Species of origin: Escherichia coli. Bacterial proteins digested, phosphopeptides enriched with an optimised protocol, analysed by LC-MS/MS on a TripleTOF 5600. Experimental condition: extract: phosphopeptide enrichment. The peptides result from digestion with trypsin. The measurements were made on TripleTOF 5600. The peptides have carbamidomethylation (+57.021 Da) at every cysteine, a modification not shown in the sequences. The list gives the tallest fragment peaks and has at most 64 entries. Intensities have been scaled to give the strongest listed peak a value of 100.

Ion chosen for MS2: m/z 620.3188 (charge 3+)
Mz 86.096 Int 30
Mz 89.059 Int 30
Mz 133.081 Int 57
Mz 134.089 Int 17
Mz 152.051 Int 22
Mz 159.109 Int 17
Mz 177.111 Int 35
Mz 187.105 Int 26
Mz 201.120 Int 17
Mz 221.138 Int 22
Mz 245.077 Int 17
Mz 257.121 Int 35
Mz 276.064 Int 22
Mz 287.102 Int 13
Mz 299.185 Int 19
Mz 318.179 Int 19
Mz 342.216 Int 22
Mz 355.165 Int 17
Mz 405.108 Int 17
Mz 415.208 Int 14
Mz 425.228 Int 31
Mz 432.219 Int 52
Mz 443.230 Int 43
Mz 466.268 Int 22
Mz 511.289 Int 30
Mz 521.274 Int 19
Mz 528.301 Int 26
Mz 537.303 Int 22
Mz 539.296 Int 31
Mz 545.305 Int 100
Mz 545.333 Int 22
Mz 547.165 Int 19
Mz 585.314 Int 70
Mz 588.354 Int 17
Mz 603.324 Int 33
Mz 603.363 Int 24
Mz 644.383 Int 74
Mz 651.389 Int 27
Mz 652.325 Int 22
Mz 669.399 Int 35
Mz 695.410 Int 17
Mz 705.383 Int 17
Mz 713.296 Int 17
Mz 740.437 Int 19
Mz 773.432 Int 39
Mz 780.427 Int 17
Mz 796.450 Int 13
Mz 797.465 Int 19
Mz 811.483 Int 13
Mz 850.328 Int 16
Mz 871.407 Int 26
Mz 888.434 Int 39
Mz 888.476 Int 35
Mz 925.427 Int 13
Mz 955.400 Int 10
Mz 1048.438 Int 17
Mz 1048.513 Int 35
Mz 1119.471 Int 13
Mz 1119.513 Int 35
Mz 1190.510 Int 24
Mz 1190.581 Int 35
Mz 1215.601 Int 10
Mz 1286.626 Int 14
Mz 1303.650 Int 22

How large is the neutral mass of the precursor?
Using (m/z − 1.00728) × 3, the mass is 1857.935 Da.

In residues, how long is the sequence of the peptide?
Peptide length = 18 residues.

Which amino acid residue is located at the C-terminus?
It is lysine (K).

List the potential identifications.
SVANAIIAACDEVLNNGK 0.99

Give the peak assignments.
318.179 = y3; 432.219 = y4; 545.305 = y5; 644.383 = y6; 773.432 = y7; 888.434 = y8; 1119.513 = y10; 1190.581 = y11; 1303.650 = y12; 652.325 = y12^2+; 187.105 = b2; 443.230 = b5; 669.399 = b7; 740.437 = b8; 811.483 = b9; 1215.601 = b12; 871.407 = y8-NH3; 1286.626 = y12-NH3; 355.165 = b4-NH3; 539.296 = b6-NH3; 651.389 = b7-H2O; 405.108 = int CDE; 86.096 = imm(L/I)